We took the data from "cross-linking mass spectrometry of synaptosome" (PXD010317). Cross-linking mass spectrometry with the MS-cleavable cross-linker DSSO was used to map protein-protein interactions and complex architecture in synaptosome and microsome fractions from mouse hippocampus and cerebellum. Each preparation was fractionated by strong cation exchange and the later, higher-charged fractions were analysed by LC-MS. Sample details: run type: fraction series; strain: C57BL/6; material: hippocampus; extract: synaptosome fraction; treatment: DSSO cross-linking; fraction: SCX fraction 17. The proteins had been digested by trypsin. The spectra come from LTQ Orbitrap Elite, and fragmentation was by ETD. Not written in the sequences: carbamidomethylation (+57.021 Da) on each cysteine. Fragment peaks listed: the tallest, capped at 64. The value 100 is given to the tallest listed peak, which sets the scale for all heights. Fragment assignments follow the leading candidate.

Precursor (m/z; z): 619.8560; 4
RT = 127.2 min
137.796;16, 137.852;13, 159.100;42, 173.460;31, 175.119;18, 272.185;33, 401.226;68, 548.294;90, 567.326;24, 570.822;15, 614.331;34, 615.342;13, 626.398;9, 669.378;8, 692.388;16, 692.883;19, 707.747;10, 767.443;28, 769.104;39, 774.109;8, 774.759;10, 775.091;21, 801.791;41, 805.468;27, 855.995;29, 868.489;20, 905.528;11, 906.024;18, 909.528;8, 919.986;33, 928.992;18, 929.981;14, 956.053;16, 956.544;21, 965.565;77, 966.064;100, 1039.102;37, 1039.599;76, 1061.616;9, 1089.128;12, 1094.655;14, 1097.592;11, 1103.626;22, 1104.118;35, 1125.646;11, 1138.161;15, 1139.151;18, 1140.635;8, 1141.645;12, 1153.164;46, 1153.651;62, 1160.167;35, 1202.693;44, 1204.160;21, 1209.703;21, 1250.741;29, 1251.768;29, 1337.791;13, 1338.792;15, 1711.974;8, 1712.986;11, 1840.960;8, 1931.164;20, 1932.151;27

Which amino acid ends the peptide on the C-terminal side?
Arginine [R].

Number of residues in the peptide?
23 amino acid residues.

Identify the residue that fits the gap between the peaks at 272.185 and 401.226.
The residue matching the gap of 129.041 is glutamate (E), residue mass 129.043.

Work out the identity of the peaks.
159.100 z1+
175.119 y1+
272.185 z2+
401.226 z3+
548.294 z4+
567.326 c7+
570.822 z9++
614.331 z10++
692.388 z11++
767.443 c9+
801.791 z22+++
805.468 z13++
855.995 z14++
868.489 c10+
905.528 z15++
906.024 z15++ iso1
956.053 z16++
965.565 c19++
966.064 c19++ iso1
1039.102 c20++
1039.599 c20++ iso1
1094.655 c12+
1103.626 c21++
1140.635 z9+
1141.645 z9+H+
1160.167 c22++
1250.741 c13+
1337.791 c14+
1338.792 c14+ iso1

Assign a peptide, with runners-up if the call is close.
GVAGAPPTVTLLRSERPPIFEIR (almost certain, 99%)